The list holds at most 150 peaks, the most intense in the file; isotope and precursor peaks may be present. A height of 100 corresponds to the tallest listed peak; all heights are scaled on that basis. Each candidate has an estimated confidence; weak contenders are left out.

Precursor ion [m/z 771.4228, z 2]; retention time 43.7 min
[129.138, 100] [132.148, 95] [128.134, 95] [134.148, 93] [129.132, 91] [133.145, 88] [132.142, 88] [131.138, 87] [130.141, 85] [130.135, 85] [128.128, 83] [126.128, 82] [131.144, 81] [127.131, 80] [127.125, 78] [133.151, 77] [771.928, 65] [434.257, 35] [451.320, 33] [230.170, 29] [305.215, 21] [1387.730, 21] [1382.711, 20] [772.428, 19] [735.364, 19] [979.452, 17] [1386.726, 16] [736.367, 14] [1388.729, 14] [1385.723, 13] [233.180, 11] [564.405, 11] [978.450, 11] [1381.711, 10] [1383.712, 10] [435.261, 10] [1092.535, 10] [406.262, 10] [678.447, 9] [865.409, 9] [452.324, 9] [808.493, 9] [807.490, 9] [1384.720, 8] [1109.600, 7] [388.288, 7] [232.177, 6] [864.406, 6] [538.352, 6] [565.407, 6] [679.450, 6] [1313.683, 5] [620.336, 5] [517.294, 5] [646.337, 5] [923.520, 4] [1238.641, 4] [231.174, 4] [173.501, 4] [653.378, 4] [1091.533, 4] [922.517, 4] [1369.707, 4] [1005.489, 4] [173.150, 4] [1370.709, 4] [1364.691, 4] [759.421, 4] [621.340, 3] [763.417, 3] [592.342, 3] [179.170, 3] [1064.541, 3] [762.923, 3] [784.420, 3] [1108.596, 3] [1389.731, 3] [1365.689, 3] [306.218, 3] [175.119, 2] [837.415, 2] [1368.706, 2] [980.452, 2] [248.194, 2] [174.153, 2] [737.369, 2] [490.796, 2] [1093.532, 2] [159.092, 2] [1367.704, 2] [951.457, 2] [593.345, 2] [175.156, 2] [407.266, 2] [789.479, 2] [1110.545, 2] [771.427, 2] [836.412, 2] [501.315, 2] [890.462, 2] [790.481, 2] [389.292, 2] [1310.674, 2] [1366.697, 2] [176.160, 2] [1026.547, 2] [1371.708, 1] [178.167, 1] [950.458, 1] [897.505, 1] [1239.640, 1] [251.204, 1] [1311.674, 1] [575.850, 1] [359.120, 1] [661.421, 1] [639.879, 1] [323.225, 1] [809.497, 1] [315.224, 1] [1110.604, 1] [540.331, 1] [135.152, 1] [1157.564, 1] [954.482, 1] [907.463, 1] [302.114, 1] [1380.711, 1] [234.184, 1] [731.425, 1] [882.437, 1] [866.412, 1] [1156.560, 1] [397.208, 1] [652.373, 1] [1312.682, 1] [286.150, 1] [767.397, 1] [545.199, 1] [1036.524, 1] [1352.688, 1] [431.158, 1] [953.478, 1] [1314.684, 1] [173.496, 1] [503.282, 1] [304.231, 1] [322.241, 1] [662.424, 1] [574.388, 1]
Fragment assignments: 129.138 is reporter ion; 132.148 is reporter ion; 128.134 is reporter ion; 134.148 is reporter ion; 129.132 is reporter ion; 133.145 is reporter ion; 132.142 is reporter ion; 131.138 is reporter ion; 130.141 is reporter ion; 130.135 is reporter ion; 128.128 is reporter ion; 126.128 is reporter ion; 131.144 is reporter ion; 127.131 is reporter ion; 127.125 is reporter ion; 133.151 is reporter ion; 434.257 is b1; 451.320 is y1; 305.215 is intact tag; 735.364 is b3; 736.367 is b3 iso1; 564.405 is y2; 978.450 is b5; 435.261 is b1 iso1; 406.262 is a1; 678.447 is y3; 452.324 is y1 iso1; 808.493 is y4 iso1; 807.490 is y4; 864.406 is b4; 565.407 is y2 iso1; 679.450 is y3 iso1; 620.336 is b2; 923.520 is y5 iso1; 1091.533 is b6; 922.517 is y5; 621.340 is b2 iso1; 592.342 is a2; 1108.596 is y6; 306.218 is intact tag iso1; 737.369 is b3 iso2; 159.092 is Imm-W; 593.345 is a2 iso1; 407.266 is a1 iso1; 789.479 is y4-H2O; 771.427 is precursor++; 836.412 is a4; 790.481 is y4-H2O iso1; 950.458 is a5; 359.120 is int(DEN); 661.421 is y3-NH3; 809.497 is y4 iso2; 135.152 is reporter ion; 545.199 is int(WDEN); 431.158 is int(WDE); 662.424 is y3-NH3 iso1
Proposed peptides:
1) (tmtpro)-EWDENLK(tmtpro) | confident, 99%
Mods: a TMTpro tag on the N-terminus and a TMTpro tag on K7
Chemical formula: C57[13C]14H110N12[15N]4O21
Theoretical neutral mass: 1540.8383 Da
Share of listed intensity explained: 79%
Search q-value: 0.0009
Order not shown by the fragments: none

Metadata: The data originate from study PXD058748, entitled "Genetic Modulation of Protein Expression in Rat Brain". Source organism: Rattus norvegicus. Sample details: material: whole brain. The digest was prepared with trypsin. MS/MS on Orbitrap Fusion, fragmentation by HCD.